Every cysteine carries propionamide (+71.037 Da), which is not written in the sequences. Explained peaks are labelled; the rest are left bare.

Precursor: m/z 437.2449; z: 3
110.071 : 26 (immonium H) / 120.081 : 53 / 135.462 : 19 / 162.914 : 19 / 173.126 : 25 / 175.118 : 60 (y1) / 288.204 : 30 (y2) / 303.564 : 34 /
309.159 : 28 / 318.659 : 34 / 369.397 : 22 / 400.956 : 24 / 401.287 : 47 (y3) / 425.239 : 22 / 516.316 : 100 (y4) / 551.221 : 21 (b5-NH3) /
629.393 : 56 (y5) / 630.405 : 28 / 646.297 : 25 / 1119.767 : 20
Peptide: QQSHSILDLIR
Assignment confidence: 0.99
Could also be: -
Modifications: none | Chemical formula: C56H96N18O18 | Share of listed intensity explained: 49% | Bond coverage: 5 of 10 | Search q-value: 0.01 | Precursor neutral mass: 1308.713 Da

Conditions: The sample derives from Bos taurus. Enzyme used for proteolysis: trypsin. Measured on Q Exactive HF.